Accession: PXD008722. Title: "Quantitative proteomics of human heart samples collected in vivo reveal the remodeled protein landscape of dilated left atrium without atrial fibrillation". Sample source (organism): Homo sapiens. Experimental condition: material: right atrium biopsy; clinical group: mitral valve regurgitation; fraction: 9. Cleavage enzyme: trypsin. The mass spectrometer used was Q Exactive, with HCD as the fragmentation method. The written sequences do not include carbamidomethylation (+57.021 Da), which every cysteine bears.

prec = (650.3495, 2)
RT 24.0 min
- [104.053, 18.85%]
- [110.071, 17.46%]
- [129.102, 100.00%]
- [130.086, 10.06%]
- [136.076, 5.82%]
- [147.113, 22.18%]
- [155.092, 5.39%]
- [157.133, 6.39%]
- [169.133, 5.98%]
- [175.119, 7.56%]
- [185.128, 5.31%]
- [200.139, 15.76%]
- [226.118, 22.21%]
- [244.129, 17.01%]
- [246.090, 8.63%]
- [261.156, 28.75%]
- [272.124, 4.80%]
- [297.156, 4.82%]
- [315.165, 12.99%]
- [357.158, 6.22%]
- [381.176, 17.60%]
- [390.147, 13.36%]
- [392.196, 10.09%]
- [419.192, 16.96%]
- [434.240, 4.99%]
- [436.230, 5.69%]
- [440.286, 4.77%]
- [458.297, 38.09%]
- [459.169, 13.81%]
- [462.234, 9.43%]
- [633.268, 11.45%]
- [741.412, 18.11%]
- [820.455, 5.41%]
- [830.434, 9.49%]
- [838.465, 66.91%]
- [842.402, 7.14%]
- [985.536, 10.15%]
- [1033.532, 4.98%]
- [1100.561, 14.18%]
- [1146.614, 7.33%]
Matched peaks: y1-H2O 129.10 | y1-NH3 130.09 | y1 147.11 | b2 200.14 | b3-H2O 297.16 | b3 315.17 | internal PPAD 381.18 | a4 434.24 | y4-H2O 440.29 | y4 458.30 | b4 462.23 | y7 741.41 | y8-H2O 820.46 | y8 838.47 | b8 842.40 | y9 985.54 | y10 1100.56
Candidate: AKDFPPADPTIK
Chance of being right: 99%
Formula: C60H94N14O18; Theoretical neutral mass: 1298.6871 Da; Bonds covered: 6 of 11; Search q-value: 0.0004; Source protein: Glutathione S-transferase theta-1 (GSTT1, P30711); Taxon: Homo sapiens; Neutral mass: 1298.684 Da